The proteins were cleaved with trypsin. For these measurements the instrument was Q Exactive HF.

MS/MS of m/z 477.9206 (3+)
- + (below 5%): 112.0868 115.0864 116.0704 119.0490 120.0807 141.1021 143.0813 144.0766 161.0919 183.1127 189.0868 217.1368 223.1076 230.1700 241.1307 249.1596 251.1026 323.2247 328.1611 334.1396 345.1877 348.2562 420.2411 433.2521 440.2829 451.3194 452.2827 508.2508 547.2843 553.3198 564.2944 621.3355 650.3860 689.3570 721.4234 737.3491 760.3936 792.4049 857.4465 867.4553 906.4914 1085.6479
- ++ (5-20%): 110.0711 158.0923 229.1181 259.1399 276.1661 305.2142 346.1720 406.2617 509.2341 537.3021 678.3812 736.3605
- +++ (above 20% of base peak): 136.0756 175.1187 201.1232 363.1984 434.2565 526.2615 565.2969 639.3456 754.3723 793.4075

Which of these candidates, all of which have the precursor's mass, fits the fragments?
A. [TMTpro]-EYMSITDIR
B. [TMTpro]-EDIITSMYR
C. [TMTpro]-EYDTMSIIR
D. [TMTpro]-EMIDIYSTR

Best fit: D
Number of matched b and y ions: 2 for A, 2 for B, 2 for C and 12 for D.

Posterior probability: 0.99
Fragment assignments:
- imm. R-NH3, 112.0868
- imm. Y, 136.0756
- y1-NH3, 158.0923
- internal ST-CO, 161.0919
- y1, 175.1187
- internal ST, 189.0868
- internal ID-CO, 201.1232
- internal YS-CO, 223.1076
- internal ID, 229.1181
- internal YS, 251.1026
- y2-NH3, 259.1399
- y2, 276.1661
- tag ion, 305.2142
- y3-H2O, 345.1877
- y3-NH3, 346.1720
- y3, 363.1984
- a1, 406.2617
- b1, 434.2565
- y4-H2O, 508.2508
- y4-NH3, 509.2341
- y4, 526.2615
- a2, 537.3021
- b2-H2O, 547.2843
- b2, 565.2969
- y5-H2O, 621.3355
- y5, 639.3456
- a3, 650.3860
- b3, 678.3812
- y6-H2O, 736.3605
- y6-NH3, 737.3491
- y6, 754.3723
- b4, 793.4075
- y7, 867.4553
- b5, 906.4914